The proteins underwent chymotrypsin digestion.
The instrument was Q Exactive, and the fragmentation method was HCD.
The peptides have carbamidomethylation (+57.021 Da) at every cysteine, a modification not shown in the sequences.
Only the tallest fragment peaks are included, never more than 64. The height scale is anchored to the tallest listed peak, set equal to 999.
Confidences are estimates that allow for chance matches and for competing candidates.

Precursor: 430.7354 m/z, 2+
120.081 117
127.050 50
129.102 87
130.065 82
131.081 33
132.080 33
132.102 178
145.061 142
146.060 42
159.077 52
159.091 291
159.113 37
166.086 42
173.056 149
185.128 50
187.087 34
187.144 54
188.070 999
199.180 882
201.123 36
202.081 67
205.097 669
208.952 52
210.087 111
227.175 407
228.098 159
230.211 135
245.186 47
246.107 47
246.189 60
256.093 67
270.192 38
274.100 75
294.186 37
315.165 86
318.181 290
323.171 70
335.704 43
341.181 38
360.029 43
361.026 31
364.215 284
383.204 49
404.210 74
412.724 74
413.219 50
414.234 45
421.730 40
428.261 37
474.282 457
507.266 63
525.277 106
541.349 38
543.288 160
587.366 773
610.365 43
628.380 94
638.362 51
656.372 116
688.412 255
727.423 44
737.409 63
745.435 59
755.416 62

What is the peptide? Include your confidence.
DGTLRLW (prob. 0.95)

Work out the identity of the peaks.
{"y_4": 587.366, "y_1": 205.097, "y_3": 474.282, "imm(W)": 159.091, "y_2": 318.181, "y_6-H2O++": 364.215, "y_5": 688.412, "b_5": 543.288, "b_2": 173.056, "a_2": 145.061, "b_6": 656.372, "b_5-H2O": 525.277, "a_6": 628.380, "b_3": 274.100, "b_3-H2O": 256.093, "y_6": 745.435, "int. GT": 159.077, "b_6-H2O": 638.362, "a_3": 246.107, "y_6-H2O": 727.423, "y_5-H2O++": 335.704, "prec-H2O++": 421.730, "int. LR": 270.192, "y_4++": 294.186, "int. GTLR": 428.261, "y_1-H2O": 187.087, "int. GT-CO": 131.081}

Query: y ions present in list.
y1, y2, y3, y4, y5 and y6.